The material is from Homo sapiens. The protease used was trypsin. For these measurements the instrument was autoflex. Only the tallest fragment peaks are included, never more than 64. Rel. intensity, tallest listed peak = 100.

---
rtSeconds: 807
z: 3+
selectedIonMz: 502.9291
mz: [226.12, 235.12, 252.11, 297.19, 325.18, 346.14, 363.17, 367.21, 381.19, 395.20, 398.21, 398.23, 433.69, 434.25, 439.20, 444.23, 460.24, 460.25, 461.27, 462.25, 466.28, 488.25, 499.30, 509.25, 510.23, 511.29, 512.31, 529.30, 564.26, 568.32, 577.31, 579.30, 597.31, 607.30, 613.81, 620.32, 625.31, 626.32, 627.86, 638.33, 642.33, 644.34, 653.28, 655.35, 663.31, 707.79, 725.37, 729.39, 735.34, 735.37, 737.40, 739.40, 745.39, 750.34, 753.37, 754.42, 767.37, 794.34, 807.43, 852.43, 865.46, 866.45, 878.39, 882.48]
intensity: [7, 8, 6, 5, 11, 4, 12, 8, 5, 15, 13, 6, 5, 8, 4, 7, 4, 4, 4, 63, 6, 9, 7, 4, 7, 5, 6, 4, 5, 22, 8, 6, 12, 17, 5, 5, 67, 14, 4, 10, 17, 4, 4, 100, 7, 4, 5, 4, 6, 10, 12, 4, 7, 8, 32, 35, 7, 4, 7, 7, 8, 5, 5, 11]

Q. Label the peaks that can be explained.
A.
655.35 → y6
625.31 → b6
462.25 → b5
754.42 → y7
753.37 → b7
568.32 → y5
607.30 → b6-18
395.20 → internal SGLH
398.21 → y3
363.17 → b4
597.31 → a6
737.40 → y7-17
882.48 → y8
325.18 → internal PAGV
735.37 → b7-18
638.33 → y6-17
434.25 → a5
865.46 → y8-17
235.12 → b2
444.23 → b5-18
852.43 → b8
226.12 → internal PAG
252.11 → internal HN
725.37 → a7
511.29 → y4
381.19 → y3-17

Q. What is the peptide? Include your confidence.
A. HPAGVYQVSGLHNK
Conf.: 0.99
Other contenders: none

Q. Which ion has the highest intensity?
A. m/z 655.35 represents y6, namely the last 6 residues (SGLHNK), charge 1+.

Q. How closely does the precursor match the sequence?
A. The calculated value is m/z 502.9319, and the resulting error is -5.6 ppm.